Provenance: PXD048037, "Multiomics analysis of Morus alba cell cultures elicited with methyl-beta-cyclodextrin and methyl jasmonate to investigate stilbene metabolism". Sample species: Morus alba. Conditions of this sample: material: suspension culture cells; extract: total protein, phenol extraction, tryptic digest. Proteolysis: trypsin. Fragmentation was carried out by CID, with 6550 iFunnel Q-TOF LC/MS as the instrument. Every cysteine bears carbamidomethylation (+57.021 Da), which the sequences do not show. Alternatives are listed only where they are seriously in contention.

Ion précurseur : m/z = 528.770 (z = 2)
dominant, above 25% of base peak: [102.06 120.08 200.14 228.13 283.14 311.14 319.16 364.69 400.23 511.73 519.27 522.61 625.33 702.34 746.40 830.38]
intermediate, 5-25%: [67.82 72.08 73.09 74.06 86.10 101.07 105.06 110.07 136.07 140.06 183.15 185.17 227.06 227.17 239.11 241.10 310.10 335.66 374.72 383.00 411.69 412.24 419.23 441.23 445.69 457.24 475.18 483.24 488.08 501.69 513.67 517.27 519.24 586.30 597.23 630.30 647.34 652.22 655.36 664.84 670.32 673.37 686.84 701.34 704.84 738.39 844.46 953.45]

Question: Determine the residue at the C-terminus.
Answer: Lysine (K)

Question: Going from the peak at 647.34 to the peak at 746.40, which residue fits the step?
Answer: gap=99.06; residue=valine (V); residue mass=99.07

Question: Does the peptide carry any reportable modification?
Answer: None.

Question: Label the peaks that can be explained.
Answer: y3+ +GDK = 319.16 | y5+ +TV = 519.27 | y6+ +Q = 647.34 | y7+ +V = 746.40 | b2+ +FY = 311.14 | b6+ = 738.39 | y6-NH3+ = 630.30 | y7-H2O++ = 364.69 | a2+ = 283.14 | V immonium = 72.08 | T immonium = 74.06 | Q immonium = 101.07 | F immonium = 120.08 | Y immonium = 136.07

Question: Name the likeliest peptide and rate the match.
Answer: FYVQTVGDK
Confidence: 95%
Competing matches: nothing close